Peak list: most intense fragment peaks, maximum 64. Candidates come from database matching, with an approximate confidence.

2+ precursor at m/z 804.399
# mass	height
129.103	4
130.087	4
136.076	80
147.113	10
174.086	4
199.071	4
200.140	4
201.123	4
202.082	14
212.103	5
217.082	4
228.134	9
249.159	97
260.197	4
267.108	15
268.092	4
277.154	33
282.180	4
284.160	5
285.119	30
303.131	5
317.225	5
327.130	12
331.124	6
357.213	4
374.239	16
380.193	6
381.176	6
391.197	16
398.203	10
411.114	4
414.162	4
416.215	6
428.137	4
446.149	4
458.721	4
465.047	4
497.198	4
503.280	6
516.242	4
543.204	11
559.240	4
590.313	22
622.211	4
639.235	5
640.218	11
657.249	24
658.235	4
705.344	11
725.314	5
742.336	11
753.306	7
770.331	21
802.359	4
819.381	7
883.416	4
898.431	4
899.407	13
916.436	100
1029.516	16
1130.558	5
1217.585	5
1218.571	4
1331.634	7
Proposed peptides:
#1 YINSTLPNDSENIK (prob. 0.99)
Chemical formula: C69H110N18O26
Calculated mass: 1606.7839 Da
Intensity explained: 80%
Backbone bonds with an ion: 12 of 13
Precursor neutral mass: 1606.783 Da
Assigned peaks:
y_8+	916.436
a_2+	249.159
imm. Y	136.076
b_2+	277.154
internal NST-H2O	285.119
internal PNDSEN	657.249
y_5+	590.313
y_9+	1029.516
b_3+	391.197
y_3+	374.239
internal NS	202.082
y_8-NH3+	899.407
internal PND	327.130
internal PNDSE	543.204
y_6+	705.344
y_1+	147.113
internal IN	228.134
y_7+	819.381
y_12+	1331.634
internal SEN	331.124
y_4+	503.280
internal INST	416.215
y_11+	1217.585
internal PN	212.103
y_10+	1130.558
internal NST	303.131
internal SE-H2O	199.071
y_8-H2O+	898.431
y_1-H2O+	129.103
internal NDSE	446.149
internal IN-CO	200.140
y_1-NH3+	130.087
internal NS-CO	174.086
y_2+	260.197
y_8++	458.721
y_7-NH3+	802.359
internal SE	217.082
internal PNDS	414.162
y_3-NH3+	357.213

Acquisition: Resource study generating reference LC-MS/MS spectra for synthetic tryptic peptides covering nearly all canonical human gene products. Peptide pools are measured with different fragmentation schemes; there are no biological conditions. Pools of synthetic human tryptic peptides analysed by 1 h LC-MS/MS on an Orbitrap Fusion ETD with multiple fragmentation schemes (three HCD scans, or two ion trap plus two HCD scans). Sample conditions: run type: standard. Peptide fragmentation: HCD. No biological sample was used; the peptides were synthesised.